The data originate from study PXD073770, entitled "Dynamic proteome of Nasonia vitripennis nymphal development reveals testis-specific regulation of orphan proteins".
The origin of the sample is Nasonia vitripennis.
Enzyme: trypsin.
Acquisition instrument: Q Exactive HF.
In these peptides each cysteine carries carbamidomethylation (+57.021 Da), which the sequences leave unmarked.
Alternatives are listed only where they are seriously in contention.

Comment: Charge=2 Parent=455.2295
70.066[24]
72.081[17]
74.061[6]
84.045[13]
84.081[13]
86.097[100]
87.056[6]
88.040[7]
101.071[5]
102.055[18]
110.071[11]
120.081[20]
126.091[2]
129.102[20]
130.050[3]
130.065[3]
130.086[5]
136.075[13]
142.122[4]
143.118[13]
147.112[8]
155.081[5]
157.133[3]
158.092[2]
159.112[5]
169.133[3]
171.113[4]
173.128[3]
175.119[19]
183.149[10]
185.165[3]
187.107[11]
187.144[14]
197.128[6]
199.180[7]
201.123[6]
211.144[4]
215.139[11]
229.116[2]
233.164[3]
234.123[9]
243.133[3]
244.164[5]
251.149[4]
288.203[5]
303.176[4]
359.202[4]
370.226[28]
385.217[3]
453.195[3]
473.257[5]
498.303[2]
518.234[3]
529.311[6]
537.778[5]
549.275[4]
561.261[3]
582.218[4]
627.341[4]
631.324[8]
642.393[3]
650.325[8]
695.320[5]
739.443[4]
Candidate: LTLEM[Oxidation]MR
ID confidence: uncertain, 45%
Alternative assignments: LTLEMM[Oxidation]R (outside chance, 35%)
The peaks do not settle the modification site.
Neutral mass: 908.444 Da
Peak annotations (top candidate): 86.097 is Imm-L/I, 175.119 is y1, 102.055 is Imm-E, 187.144 is a2, 84.045 is Imm-E-H2O, 215.139 is b2, 631.324 is y5-CH4SO, 197.128 is b2-H2O, 74.061 is Imm-T, 695.320 is y5, 453.195 is y3, 158.092 is y1-NH3